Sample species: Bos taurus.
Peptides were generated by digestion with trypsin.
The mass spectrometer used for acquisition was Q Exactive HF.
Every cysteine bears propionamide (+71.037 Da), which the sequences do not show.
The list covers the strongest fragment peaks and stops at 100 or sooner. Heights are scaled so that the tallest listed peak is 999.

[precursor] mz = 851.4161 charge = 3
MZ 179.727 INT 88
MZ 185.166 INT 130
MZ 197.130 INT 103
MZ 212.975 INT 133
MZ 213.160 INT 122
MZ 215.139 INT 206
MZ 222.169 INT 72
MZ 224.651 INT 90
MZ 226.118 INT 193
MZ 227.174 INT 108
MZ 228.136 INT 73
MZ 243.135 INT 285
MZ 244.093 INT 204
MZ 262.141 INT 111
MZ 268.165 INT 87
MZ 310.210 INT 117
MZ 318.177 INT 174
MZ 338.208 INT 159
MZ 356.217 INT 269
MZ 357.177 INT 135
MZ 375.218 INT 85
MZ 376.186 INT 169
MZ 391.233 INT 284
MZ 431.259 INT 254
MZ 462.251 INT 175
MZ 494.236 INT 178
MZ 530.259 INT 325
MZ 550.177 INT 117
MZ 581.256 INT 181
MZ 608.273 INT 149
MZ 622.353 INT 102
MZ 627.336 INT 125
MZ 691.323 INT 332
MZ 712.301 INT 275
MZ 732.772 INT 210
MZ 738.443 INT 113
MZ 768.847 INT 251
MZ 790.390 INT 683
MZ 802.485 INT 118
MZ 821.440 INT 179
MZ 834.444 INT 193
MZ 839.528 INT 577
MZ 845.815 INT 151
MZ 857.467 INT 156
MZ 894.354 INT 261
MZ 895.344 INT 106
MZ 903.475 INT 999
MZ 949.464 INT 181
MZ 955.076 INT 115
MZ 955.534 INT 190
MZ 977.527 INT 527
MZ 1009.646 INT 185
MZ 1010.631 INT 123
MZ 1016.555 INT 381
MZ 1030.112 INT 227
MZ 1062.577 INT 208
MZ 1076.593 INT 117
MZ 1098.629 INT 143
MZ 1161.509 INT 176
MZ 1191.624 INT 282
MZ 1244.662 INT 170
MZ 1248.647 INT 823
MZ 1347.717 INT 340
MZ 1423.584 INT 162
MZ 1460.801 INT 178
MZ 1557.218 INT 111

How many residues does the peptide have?
Length: 23 residues.

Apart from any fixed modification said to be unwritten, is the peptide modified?
Yes. Modification entry: oxidation on M3.

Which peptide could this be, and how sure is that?
#1 ADM(+15.99)ESSKEPGLFDLIIVNDSLDK: 99%

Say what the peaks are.
903.475,y8
790.390,y7
1016.555,y9
691.323,y6
530.259,int(PGLFD)
712.301,b13²⁺
894.354,b8
768.847,b14²⁺
581.256,b11²⁺
821.440,y15-NH3²⁺
1161.509,b11
462.251,y4
318.177,int(GLF)
1244.662,y11
376.186,int(LFD)
1423.584,b13
550.177,b5
262.141,y2
268.165,int(PGL)
375.218,y3
Probably mixed in: EILVGDVGVTITDPFK (2+), giving b2 243.135, b3 356.217, y3 391.233, y9 977.527, y10 1076.593, y11 1191.624, y12 1248.647, y13 1347.717, y14 1460.801